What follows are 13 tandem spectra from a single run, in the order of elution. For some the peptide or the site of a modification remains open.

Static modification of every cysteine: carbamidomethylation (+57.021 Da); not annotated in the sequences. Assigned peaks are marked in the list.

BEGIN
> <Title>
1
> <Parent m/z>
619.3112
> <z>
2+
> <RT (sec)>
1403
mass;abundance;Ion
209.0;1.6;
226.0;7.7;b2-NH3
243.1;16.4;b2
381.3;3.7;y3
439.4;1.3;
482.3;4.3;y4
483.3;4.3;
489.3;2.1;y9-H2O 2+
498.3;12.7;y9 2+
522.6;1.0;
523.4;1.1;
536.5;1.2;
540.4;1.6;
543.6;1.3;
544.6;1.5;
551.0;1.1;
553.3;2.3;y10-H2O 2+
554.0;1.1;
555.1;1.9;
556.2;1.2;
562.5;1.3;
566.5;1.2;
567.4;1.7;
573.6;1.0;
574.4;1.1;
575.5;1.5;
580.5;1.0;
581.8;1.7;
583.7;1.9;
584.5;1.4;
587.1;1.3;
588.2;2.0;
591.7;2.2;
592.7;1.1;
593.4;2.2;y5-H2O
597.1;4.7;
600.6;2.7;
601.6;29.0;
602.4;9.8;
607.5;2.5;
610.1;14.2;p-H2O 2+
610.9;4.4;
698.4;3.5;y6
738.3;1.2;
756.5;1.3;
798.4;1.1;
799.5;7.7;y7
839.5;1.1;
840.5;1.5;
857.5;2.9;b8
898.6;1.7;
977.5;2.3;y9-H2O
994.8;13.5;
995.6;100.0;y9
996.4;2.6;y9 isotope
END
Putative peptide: NQPVTSETPEK[+8.0142] (prob. 0.99)
Precursor mass error: +0.1 ppm | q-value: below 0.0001

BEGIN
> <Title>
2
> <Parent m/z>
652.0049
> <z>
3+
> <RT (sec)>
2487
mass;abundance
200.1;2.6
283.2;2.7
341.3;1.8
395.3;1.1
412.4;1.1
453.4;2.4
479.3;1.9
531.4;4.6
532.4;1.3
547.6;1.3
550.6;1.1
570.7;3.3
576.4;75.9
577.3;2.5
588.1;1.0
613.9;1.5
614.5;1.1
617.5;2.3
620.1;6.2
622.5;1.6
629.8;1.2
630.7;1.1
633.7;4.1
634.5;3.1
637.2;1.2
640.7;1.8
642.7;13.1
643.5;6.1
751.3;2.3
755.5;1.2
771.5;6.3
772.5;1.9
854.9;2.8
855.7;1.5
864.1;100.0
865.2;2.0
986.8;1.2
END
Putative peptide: unidentified

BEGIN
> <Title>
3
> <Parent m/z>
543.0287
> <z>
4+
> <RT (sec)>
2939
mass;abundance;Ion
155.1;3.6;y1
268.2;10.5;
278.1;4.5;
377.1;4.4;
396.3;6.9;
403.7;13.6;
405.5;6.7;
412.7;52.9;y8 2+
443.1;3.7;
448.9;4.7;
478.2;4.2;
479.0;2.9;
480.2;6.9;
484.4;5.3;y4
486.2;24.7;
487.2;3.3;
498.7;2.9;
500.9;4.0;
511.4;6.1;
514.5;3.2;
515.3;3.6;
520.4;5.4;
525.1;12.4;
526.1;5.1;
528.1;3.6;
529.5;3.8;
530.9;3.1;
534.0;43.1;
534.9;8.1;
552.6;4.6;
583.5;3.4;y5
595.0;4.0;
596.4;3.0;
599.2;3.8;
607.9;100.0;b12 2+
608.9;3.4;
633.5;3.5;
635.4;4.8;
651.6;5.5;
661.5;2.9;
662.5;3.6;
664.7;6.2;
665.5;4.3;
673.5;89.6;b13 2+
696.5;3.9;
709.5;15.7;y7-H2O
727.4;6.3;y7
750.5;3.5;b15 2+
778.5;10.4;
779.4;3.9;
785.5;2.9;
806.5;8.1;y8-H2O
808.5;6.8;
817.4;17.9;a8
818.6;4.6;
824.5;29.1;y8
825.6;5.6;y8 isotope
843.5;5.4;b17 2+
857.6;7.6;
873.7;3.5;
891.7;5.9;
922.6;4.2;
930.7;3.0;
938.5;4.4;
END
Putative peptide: ADK[+8.0142]SNPSHIGAQMPGSVTEVK[+8.0142] (prob. 0.99)
Precursor mass error: -0.4 ppm | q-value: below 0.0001

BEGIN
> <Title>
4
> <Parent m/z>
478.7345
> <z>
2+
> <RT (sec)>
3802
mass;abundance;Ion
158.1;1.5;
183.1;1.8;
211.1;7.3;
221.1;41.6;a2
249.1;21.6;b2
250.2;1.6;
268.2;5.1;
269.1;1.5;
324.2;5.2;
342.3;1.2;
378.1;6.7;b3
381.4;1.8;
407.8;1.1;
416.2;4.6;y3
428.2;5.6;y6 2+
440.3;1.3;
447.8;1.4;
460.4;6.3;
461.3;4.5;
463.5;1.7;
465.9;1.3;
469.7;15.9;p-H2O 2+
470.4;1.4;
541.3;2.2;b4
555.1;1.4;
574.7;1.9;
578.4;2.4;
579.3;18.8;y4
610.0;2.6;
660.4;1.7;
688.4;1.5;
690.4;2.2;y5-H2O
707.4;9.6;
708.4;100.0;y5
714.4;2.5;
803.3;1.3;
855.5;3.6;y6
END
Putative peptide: TFEYFNK[+8.0142] (prob. 0.99)
Precursor mass error: +1.4 ppm | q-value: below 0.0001

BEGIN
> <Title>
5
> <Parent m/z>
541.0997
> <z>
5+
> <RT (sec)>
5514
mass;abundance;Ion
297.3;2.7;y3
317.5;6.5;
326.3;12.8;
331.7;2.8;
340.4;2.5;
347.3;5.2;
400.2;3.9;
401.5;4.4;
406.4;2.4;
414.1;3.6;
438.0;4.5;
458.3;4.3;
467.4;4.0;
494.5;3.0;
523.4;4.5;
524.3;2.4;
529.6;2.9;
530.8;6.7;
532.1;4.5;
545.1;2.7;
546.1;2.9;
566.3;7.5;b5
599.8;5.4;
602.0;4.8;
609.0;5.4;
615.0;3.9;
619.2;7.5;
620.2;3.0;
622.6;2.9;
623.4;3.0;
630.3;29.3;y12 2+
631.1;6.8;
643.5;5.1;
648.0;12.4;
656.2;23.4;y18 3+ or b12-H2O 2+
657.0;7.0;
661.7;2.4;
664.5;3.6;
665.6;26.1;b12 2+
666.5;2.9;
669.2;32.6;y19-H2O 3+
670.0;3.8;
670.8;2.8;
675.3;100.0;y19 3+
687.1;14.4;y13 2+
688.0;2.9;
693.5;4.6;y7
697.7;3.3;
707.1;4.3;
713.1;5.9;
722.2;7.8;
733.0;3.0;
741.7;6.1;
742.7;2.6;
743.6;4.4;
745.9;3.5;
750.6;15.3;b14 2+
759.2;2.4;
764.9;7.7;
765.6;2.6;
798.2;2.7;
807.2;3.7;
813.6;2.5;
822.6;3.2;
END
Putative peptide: LNHSNIGTEHLLLGLMK[+8.0142]EPEGIAAK[+8.0142] (prob. 0.99)
Precursor mass error: +0.6 ppm | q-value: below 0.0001

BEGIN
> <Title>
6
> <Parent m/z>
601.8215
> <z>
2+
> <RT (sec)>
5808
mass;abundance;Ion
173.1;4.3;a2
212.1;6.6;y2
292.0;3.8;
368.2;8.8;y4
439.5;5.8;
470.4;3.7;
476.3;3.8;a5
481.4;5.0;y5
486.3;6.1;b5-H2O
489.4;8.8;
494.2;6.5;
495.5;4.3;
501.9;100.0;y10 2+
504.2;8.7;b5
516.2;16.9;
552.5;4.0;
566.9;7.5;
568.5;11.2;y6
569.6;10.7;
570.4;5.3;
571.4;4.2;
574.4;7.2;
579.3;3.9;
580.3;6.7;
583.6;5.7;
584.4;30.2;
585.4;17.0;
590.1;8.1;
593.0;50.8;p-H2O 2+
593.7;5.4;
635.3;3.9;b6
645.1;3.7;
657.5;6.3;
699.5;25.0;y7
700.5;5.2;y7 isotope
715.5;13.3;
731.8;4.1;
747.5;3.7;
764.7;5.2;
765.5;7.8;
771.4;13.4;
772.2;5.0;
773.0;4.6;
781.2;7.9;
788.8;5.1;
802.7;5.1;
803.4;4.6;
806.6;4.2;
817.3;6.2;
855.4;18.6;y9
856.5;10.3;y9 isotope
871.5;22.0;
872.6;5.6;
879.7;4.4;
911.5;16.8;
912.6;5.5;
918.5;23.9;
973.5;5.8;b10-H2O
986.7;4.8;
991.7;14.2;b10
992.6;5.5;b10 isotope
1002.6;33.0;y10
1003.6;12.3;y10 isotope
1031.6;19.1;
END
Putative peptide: SIM[+15.9949]GVMSLGVGK[+8.0142] (prob. 0.85) / SIMGVM[+15.9949]SLGVGK[+8.0142] (prob. 0.10)
The doubt is over which residue is modified.
Precursor mass error: -0.5 ppm | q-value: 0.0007

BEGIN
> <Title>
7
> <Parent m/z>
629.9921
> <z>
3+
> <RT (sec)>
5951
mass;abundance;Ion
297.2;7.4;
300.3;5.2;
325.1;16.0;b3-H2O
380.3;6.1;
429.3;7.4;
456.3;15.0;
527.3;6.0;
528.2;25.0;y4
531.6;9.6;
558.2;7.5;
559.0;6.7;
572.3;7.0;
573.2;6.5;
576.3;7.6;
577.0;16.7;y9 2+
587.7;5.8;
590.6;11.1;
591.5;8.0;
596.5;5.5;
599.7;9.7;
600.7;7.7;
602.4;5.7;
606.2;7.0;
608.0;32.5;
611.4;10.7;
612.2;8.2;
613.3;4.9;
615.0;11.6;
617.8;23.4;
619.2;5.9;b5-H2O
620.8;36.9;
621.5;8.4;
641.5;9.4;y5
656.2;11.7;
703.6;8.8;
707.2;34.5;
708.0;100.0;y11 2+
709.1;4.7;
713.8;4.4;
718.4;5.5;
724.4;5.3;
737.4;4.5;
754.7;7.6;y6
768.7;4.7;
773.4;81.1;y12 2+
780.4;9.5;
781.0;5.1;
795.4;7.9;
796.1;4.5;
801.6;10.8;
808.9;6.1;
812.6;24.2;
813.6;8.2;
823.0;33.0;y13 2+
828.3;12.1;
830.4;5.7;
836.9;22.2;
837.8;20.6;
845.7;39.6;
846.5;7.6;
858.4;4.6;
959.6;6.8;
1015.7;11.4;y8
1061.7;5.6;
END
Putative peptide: ENVMYVHCTLLPYIK[+8.0142] (prob. 0.99)
Precursor mass error: +1.6 ppm | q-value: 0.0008

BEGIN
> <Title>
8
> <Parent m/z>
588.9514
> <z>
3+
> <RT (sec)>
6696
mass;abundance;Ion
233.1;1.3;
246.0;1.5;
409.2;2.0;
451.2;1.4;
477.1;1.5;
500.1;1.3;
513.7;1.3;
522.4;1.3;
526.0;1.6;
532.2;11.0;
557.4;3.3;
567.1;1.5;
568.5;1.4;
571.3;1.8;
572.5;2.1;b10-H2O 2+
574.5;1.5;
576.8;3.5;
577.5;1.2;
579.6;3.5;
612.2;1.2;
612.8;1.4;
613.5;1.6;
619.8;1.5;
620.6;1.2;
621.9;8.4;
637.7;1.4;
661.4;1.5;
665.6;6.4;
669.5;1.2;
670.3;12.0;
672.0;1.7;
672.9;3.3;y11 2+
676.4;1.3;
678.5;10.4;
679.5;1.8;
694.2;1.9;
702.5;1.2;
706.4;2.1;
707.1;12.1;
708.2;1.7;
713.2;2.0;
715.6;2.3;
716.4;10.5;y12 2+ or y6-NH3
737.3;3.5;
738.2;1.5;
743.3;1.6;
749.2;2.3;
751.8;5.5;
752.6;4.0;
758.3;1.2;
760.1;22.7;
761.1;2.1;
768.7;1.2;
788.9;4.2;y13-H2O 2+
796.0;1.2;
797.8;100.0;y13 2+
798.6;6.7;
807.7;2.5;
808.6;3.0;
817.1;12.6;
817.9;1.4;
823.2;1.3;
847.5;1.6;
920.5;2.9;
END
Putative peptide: AVYSFMAMMEQIHAK[+8.0142] (prob. 0.55)

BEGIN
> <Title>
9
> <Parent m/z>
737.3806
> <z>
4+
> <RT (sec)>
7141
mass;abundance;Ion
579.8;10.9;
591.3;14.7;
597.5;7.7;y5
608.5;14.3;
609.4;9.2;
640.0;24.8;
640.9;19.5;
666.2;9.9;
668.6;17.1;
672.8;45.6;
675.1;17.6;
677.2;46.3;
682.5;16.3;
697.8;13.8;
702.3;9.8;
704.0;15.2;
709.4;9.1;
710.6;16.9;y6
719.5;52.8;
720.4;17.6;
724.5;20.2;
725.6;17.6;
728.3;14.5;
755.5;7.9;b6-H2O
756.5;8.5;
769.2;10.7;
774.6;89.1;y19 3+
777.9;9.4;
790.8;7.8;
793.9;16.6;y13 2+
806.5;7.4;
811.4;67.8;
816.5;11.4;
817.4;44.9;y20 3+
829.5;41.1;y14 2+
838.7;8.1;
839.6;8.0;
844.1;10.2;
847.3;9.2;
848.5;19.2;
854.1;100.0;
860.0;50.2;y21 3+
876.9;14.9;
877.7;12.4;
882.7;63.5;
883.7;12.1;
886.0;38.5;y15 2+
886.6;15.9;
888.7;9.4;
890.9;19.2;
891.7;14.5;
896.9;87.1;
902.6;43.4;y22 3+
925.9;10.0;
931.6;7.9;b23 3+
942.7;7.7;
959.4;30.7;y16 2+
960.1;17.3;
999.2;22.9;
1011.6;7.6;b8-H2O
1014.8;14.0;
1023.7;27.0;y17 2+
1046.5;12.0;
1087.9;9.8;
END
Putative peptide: QIQQQFQQFLATHFPEHQLLAEEK[+8.0142] (prob. 0.99)
Precursor mass error: +0.6 ppm | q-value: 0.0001

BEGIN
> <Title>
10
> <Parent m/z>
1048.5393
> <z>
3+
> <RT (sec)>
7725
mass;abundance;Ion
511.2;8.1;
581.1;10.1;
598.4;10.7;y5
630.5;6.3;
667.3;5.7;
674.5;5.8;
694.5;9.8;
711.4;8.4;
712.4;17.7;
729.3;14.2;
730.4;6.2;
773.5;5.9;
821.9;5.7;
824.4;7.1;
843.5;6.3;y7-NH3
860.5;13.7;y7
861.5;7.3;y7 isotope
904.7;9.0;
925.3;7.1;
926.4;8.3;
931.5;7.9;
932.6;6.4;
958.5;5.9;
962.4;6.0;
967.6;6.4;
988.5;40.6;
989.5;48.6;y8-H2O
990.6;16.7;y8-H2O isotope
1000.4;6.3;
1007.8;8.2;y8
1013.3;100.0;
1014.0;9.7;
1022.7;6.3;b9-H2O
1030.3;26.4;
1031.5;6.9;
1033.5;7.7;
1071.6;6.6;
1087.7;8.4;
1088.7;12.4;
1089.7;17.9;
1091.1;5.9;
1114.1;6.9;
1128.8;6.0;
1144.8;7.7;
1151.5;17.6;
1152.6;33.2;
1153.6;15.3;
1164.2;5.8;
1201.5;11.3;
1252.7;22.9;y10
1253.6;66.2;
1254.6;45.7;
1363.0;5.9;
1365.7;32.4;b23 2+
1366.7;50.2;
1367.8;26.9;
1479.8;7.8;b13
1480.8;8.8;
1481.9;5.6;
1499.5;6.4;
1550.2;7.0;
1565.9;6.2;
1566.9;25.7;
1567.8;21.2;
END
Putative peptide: R[+10.0083]ELINGVFTDINPYIK[+8.0142]NMM[+15.9949]YVLADNR[+10.0083] (prob. 0.55) / R[+10.0083]ELINGVFTDINPYIK[+8.0142]NM[+15.9949]MYVLADNR[+10.0083] (prob. 0.10)
The doubt is over which residue is modified.

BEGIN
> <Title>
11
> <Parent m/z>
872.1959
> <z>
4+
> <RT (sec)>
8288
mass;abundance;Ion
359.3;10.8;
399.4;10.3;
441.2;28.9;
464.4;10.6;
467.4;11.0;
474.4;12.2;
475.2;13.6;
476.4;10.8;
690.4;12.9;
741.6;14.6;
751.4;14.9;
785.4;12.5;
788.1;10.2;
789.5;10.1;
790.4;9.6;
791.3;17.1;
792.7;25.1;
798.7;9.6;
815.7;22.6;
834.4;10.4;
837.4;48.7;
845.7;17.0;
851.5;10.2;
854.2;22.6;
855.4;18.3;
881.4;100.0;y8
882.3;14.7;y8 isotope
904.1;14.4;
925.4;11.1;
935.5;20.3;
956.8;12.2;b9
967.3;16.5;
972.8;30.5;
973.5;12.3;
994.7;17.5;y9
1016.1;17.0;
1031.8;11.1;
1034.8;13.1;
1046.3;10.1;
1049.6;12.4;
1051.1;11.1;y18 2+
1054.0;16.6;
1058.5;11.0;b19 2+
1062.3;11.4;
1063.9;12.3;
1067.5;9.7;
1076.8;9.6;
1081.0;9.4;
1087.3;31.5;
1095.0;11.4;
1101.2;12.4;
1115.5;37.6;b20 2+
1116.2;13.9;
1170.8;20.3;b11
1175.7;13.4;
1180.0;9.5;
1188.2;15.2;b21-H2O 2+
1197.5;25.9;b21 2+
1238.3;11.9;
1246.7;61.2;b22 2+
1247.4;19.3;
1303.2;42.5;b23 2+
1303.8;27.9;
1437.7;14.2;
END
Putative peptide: K[+8.0142]LNIPIVGIVDTNCDPDEIDYVIPANDDAIR[+10.0083] (prob. 0.90)
Precursor mass error: +0.9 ppm | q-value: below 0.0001

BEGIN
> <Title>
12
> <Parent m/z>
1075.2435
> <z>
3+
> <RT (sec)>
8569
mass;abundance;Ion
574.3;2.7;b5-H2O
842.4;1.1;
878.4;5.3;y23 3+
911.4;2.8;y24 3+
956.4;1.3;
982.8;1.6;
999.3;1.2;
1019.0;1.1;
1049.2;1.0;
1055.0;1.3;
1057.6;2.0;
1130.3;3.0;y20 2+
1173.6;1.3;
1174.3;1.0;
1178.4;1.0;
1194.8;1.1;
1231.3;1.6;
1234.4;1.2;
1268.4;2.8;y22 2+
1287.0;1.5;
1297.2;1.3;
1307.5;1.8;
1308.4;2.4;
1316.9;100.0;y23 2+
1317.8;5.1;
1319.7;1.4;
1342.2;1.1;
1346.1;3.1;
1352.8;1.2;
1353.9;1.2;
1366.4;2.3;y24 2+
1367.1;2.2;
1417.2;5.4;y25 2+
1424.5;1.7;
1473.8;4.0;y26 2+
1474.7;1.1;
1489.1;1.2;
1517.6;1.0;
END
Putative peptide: FMLTVPFENIDVQNSK[+8.0142]PISINIDALFNK[+8.0142] (prob. 0.90)
Precursor mass error: +3.6 ppm | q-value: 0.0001

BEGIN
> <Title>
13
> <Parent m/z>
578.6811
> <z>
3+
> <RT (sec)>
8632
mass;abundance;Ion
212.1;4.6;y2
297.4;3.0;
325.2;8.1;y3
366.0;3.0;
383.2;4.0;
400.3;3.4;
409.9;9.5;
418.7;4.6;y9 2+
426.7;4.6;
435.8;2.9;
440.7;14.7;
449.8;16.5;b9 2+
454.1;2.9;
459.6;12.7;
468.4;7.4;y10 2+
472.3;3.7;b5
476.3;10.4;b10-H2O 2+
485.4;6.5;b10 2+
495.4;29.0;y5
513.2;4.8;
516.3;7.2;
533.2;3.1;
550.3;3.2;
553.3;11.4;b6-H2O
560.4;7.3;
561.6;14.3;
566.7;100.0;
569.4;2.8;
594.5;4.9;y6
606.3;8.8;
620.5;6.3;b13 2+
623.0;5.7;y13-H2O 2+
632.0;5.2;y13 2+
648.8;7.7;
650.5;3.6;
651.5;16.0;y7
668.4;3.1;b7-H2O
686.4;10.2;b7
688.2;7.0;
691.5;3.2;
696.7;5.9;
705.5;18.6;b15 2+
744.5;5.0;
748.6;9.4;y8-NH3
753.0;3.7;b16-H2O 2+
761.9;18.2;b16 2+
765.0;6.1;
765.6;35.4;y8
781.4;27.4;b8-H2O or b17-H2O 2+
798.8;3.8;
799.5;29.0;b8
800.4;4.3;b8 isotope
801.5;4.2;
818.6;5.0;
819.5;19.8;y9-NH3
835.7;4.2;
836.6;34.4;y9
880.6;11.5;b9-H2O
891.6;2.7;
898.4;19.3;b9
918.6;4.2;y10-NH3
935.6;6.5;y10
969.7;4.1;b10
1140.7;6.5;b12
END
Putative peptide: LGTSIVDIVANGVGLLGK[+8.0142] (prob. 0.99)
Precursor mass error: +2.1 ppm | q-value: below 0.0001

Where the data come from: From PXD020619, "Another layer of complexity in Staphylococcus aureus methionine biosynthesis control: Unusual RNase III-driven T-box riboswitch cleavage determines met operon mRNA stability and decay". The sample material stems from Staphylococcus aureus subsp. aureus str. Newman. Enzyme used for proteolysis: trypsin. Precursors were fragmented using CID. Fragment tolerance: 0.5 m/z.